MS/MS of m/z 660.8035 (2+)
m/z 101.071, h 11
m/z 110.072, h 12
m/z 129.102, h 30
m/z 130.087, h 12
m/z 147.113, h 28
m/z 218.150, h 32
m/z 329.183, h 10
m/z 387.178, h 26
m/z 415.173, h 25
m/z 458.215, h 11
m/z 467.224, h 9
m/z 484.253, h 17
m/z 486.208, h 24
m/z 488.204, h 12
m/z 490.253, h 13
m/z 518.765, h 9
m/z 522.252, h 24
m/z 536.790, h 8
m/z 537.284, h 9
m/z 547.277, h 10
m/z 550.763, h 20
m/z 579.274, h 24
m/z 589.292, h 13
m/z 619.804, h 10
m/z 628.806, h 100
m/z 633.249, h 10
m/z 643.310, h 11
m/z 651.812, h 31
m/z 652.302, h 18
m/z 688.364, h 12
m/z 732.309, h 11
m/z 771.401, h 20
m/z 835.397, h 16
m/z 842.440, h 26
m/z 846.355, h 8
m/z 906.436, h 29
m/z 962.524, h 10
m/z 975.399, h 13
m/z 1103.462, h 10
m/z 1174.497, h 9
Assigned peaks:
101.071 → immonium Q
110.072 → immonium H
129.102 → y1-H2O
130.087 → y1-NH3
147.113 → y1
218.150 → y2
329.183 → y3-NH3
387.178 → a4
415.173 → b4
458.215 → a5
486.208 → b5
488.204 → b9^2+
490.253 → y9-CH4SO^2+
518.765 → y10-CH4SO^2+
522.252 → y9^2+
547.277 → y11-CH4SO^2+
550.763 → y10^2+
579.274 → y11^2+
589.292 → y5
628.806 → prec-CH4SO^2+
633.249 → b6
688.364 → y6
732.309 → b7
771.401 → y7-CH4SO
835.397 → y7
842.440 → y8-CH4SO
846.355 → b8
906.436 → y8
975.399 → b9
1103.462 → b10
1174.497 → b11
Putative IDs:
1. YGGHAM[Oxidation]VNEQAK (very strong)
PTMs: oxidation on M6 | Molecular formula: C55H85N17O19S | Monoisotopic mass: 1319.5928 Da | Explained intensity: 83% | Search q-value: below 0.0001 | Protein match: Acetylglutamate kinase (argB, Q6M154) | Protein's organism: Methanococcus maripaludis | Order taken from the database: none

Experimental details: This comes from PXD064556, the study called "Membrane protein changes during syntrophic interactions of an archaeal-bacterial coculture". The study's record names Nitratidesulfovibrio vulgaris str. Hildenborough and Methanococcus maripaludis S2. Sample conditions: treatment: monoculture; material: whole cells; medium: CCMA medium, anaerobic, 37 °C; time: stationary phase. Protease for the digest: trypsin. Recorded with HCD fragmentation (instrument: Orbitrap Exploris 480).